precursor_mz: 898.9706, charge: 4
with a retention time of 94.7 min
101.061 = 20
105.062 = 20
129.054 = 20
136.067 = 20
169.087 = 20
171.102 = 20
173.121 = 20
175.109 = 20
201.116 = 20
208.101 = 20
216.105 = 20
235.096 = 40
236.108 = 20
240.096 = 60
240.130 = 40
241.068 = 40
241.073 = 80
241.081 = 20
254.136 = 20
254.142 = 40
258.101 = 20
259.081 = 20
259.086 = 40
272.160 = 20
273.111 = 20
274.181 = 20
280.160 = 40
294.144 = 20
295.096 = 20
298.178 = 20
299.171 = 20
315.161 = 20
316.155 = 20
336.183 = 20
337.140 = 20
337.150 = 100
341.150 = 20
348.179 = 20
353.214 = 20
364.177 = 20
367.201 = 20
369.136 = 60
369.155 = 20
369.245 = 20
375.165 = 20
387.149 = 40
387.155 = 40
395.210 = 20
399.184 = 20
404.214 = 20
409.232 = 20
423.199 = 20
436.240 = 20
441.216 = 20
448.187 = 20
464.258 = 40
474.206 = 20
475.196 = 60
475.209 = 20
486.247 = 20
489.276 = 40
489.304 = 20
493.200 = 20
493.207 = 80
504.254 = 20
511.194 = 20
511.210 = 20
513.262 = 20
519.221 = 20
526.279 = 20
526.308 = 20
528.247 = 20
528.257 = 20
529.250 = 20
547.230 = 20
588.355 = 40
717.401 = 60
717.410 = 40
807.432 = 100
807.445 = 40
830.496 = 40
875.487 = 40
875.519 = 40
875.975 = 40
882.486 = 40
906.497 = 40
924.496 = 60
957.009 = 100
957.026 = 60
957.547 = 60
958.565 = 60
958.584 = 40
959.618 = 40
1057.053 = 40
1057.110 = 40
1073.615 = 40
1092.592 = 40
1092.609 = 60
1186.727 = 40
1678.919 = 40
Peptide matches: {"QPQSSPLSVEEQVASLYAGTNGYLDKLEVSQVR": 0.90}
Modified residues: none; Precursor mass error: +13.2 ppm; Matched intensity: 25%; Bonds covered: 14 of 32; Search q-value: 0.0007; From protein: ATP synthase subunit alpha, chloroplastic (atpA, P26526); Residues: 423-455; Precursor neutral mass: 3591.853 Da
Fragment annotation: b3-NH3 = 337.150; y17^2 = 957.009; y6 = 717.401; b9 = 924.496; y8 = 958.565; y4 = 489.276; y5 = 588.355; y7 = 830.496; y16^2 = 875.487; b9-H2O = 906.497; y19^2 = 1057.053; y9 = 1073.615; y20^2 = 1092.592; y15 = 1678.919; b4-H2O = 423.199; b4 = 441.216; b5-NH3 = 511.210; b5 = 528.247

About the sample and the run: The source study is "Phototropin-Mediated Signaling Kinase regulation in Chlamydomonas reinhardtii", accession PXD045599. Source organism: Chlamydomonas reinhardtii. The enzyme used for digestion was trypsin. The measurements were made on TripleTOF 5600.